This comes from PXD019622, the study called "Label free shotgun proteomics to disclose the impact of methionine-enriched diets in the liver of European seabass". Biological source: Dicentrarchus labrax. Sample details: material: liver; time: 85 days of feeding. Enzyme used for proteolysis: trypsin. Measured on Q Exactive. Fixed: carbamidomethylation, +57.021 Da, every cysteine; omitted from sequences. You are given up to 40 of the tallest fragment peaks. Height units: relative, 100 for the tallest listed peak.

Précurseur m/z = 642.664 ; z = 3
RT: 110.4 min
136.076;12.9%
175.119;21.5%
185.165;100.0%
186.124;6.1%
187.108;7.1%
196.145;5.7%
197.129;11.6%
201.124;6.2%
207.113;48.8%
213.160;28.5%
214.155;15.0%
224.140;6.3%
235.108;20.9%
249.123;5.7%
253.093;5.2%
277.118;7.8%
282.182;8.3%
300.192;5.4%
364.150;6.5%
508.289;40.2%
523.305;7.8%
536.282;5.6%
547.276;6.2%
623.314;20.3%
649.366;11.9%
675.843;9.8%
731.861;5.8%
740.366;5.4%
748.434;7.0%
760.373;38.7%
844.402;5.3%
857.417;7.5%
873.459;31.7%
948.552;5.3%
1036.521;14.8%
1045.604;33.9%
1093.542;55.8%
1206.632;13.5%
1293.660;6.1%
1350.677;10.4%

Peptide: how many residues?
The peptide is 17 residues long.

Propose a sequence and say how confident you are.
LVSFEGSLGYLHN[+0.9840]GLYR
Probability correct: 0.99

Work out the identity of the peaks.
175.119: y1, 508.289: y4, 623.314: y5, 760.373: y6, 873.459: y7, 1036.521: y8, 1093.542: y9, 547.276: y9^2, 1206.632: y10, 1293.660: y11, 1350.677: y12, 675.843: y12^2, 740.366: y13^2, 857.417: y15^2, 213.160: b2, 300.192: b3, 282.182: b3-H2O, 185.165: a2, 187.108: int(VS), 201.124: int(SL), 207.113: int(SF-CO), 235.108: int(SF), 249.123: int(FE-CO), 253.093: int(HN[+0.9840]), 277.118: int(FE), 364.150: int(SFE), 136.076: Y immonium